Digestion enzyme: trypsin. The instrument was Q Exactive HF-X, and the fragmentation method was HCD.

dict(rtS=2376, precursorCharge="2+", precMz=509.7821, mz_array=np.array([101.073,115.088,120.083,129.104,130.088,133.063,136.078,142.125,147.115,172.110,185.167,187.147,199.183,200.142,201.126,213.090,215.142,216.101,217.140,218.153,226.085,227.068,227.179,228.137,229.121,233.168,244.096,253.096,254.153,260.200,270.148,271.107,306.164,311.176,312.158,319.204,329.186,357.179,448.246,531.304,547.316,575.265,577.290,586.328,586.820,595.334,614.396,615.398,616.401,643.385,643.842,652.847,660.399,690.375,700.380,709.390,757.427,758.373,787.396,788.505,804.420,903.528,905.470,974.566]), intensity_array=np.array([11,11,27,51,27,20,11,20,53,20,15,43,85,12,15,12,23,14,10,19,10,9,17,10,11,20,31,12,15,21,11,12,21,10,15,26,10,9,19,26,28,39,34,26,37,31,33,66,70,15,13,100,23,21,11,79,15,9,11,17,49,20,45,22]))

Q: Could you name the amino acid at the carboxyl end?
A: K (lysine).

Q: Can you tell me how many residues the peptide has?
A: 9 residues in total.

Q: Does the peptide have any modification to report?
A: Negative.

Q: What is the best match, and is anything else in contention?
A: ITNLSDDLK (confidence 99%)

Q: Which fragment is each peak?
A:
* 129.104 = y1-H2O
* 130.088 = y1-NH3
* 147.115 = y1
* 187.147 = a2
* 215.142 = b2
* 260.200 = y2
* 311.176 = b3-H2O
* 312.158 = b3-NH3
* 329.186 = b3
* 577.290 = y5
* 690.375 = y6
* 787.396 = y7-NH3
* 804.420 = y7
* 905.470 = y8

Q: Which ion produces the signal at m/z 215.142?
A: The peak at m/z 215.142 is assigned to b2, which represents the first 2 residues (IT), charge 1+.